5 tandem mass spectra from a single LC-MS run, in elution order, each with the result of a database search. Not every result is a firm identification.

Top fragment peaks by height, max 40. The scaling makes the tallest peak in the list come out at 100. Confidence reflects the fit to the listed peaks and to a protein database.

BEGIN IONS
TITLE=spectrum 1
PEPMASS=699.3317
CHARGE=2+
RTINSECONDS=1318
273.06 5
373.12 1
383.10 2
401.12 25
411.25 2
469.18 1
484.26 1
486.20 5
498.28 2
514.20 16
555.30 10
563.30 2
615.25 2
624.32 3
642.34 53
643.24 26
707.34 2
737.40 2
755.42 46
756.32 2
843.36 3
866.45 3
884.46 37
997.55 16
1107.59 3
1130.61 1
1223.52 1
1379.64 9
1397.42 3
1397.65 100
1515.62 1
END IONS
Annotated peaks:
273.06  b2
373.12  a3
401.12  b3
411.25  y3
486.20  a4
498.28  y4
514.20  b4
555.30  y5
563.30  y10(2+)
615.25  a5
624.32  y6-H2O
642.34  y6
643.24  b5
755.42  y7
756.32  b6
843.36  b7
866.45  y8-H2O
884.46  y8
997.55  y9
1107.59  y10-H2O
1397.65  precursor
Candidate sequences: {"C[Pyro-carbamidomethyl]EQLEISGSHVR": "75%", "anything else": "25%"}
Neutral mass: 1396.649 Da

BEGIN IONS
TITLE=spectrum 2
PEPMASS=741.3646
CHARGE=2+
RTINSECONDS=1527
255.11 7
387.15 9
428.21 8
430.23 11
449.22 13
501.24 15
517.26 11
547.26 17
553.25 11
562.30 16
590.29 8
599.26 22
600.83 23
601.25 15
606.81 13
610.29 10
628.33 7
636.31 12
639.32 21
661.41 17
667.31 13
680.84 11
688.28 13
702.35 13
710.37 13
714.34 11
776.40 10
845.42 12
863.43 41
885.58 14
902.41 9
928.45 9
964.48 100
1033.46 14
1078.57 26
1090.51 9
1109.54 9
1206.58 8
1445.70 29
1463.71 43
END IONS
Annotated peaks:
387.15  b4-H2O
449.22  y4
562.30  y5
776.40  y7
845.42  y8-H2O
863.43  y8
902.41  b9-H2O
964.48  y9
1090.51  b11
1206.58  y11
Candidate sequences: {"TSSQ[Deamidated]ITSDVIGNMK": "90%", "TSSQITSDVIGNMK via the M+1 peak": "5%"}
Calculated monoisotopic mass: 1480.7079 Da | Explained intensity: 34% | Neutral mass: 1480.715 Da

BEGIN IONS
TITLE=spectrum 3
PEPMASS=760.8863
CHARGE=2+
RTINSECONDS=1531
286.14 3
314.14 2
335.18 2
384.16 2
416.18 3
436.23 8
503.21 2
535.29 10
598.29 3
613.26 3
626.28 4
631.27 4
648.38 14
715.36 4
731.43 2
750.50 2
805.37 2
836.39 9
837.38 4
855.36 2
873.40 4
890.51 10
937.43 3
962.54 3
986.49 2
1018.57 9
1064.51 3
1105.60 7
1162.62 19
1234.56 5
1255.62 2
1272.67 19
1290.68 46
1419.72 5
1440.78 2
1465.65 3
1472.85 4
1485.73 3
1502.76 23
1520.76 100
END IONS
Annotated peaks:
335.18  y3
416.18  b4
436.23  y4
503.21  b5
535.29  y5
613.26  b7-H2O
631.27  b7
648.38  y6
873.40  b9
890.51  y8
986.49  b10
1018.57  y10
1105.60  y11
1162.62  y12
1272.67  y13-H2O
1290.68  y13
1419.72  y14
1520.76  precursor
Candidate sequences: {"TEQGSGAEILVTGMK": "99%"}
Calculated monoisotopic mass: 1519.7552 Da | Explained intensity: 75% | From protein: ATP synthase subunit beta (AM587_10013144, W2GK80) | Neutral mass: 1519.758 Da

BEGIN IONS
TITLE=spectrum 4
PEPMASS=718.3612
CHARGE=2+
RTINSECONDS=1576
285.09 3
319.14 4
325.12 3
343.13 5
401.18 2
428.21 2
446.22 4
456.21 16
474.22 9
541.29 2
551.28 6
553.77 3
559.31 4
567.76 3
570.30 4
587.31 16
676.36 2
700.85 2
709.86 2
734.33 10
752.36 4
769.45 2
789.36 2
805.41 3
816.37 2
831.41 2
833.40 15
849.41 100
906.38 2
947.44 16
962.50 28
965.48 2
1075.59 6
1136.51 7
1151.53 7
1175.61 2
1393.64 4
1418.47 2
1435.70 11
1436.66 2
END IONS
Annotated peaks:
343.13  b4-H2O
456.21  b5-H2O
474.22  b5
559.31  a6
587.31  b6
752.36  y6
831.41  y7-H2O
849.41  y7
962.50  y8
1075.59  y9
Candidate sequences: {"DGSTIIPYETPSR": "90%"}
Calculated monoisotopic mass: 1434.6991 Da | Explained intensity: 59% | From protein: Glycerol-3-phosphate dehydrogenase (AM587_10005591, W2GX94) | Neutral mass: 1434.708 Da

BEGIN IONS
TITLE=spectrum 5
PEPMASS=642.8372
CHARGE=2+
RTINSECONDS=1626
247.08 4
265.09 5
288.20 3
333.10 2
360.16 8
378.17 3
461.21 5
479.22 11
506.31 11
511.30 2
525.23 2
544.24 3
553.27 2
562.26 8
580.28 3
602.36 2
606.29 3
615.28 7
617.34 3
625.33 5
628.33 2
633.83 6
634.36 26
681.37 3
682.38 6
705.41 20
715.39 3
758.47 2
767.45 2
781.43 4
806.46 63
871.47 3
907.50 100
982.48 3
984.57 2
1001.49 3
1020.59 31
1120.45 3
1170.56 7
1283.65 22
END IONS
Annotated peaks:
265.09  b2
288.20  y2
360.16  b3-H2O
378.17  b3
461.21  b4-H2O
479.22  b4
506.31  y4
562.26  b5-H2O
617.34  y5-NH3
633.83  precursor-H2O(2+)
705.41  y6
806.46  y7
907.50  y8
1020.59  y9
Candidate sequences: {"M[Dioxidation]TITTAQFALR": "85%", "anything else": "15%"}
Calculated monoisotopic mass: 1283.6544 Da | Explained intensity: 68% | Neutral mass: 1283.660 Da

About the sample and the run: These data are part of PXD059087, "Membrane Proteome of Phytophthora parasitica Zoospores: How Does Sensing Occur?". In terms of species, the sample is from Phytophthora nicotianae. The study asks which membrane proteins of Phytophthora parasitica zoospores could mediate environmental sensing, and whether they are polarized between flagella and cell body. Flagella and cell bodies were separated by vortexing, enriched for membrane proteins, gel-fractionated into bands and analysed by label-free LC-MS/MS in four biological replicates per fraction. Sample details: material: zoospore flagella membrane fraction; time: zoospore stage; medium: V8 liquid medium, then 2% water agar for 7 days, zoospores released in water; extract: membrane-enriched (Mem-PER), SDS-PAGE gel band in-gel tryptic digest. Proteolysis: trypsin. The instrument in this experiment was timsTOF Pro.